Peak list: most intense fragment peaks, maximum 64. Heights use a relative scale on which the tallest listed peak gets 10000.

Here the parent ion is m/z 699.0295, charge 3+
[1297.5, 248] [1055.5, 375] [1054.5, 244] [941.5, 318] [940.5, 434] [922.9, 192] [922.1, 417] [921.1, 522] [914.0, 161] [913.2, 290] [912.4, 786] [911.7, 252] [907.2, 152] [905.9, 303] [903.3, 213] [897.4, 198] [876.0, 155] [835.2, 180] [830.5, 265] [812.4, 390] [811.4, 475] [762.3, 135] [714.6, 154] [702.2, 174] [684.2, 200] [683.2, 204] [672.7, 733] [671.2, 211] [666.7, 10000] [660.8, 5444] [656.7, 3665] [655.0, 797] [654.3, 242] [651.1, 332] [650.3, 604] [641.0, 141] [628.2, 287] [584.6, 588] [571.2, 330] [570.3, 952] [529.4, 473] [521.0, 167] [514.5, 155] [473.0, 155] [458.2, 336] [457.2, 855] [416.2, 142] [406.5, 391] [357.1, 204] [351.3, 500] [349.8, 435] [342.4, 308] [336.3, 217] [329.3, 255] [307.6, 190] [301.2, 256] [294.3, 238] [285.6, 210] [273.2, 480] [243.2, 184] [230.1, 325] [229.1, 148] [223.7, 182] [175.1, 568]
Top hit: (tmt)-VQIQLENLESS(ph)VRDR - moderate; or (tmt)-VQIQLENLES(ph)SVRDR - very low
The peaks do not settle the modification site.
Source protein: Plexin-B1 (PLXNB1, O43157)
Protein positions: 1525-1539
Species: Homo sapiens
Ions assigned (top candidate):
[1297.5, 248] [none] [1055.5, 375] [none] [1054.5, 244] [b7] [941.5, 318] [b6 iso1] [940.5, 434] [b6] [922.9, 192] [none] [922.1, 417] [none] [921.1, 522] [none] [914.0, 161] [none] [913.2, 290] [none] [912.4, 786] [none] [911.7, 252] [none] [907.2, 152] [none] [905.9, 303] [none] [903.3, 213] [none] [897.4, 198] [none] [876.0, 155] [none] [835.2, 180] [none] [830.5, 265] [none] [812.4, 390] [none] [811.4, 475] [b5] [762.3, 135] [none] [714.6, 154] [none] [702.2, 174] [none] [684.2, 200] [none] [683.2, 204] [none] [672.7, 733] [none] [671.2, 211] [none] [666.7, 10000] [p-98(3+)] [660.8, 5444] [none] [656.7, 3665] [none] [655.0, 797] [none] [654.3, 242] [none] [651.1, 332] [none] [650.3, 604] [y11-98(2+)] [641.0, 141] [none] [628.2, 287] [none] [584.6, 588] [none] [571.2, 330] [b3 iso1] [570.3, 952] [b3] [529.4, 473] [y9-98(2+)] [521.0, 167] [none] [514.5, 155] [none] [473.0, 155] [none] [458.2, 336] [b2 iso1] [457.2, 855] [b2] [416.2, 142] [none] [406.5, 391] [none] [357.1, 204] [none] [351.3, 500] [y6-98(2+)] [349.8, 435] [none] [342.4, 308] [none] [336.3, 217] [none] [329.3, 255] [b1] [307.6, 190] [none] [301.2, 256] [a1] [294.3, 238] [none] [285.6, 210] [none] [273.2, 480] [none] [243.2, 184] [none] [230.1, 325] [none] [229.1, 148] [none] [223.7, 182] [none] [175.1, 568] [y1]

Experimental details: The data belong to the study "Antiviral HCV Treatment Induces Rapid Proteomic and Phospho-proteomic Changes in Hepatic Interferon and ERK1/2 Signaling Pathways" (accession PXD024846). Origin (species): Homo sapiens. Experimental condition: material: liver biopsy; clinical group: chronic hepatitis C virus infection; treatment: before and after direct-acting antiviral therapy mixed in TMT plex. Instrument used: Orbitrap Fusion. Fragment masses are of low resolution, good to about 0.5 m/z.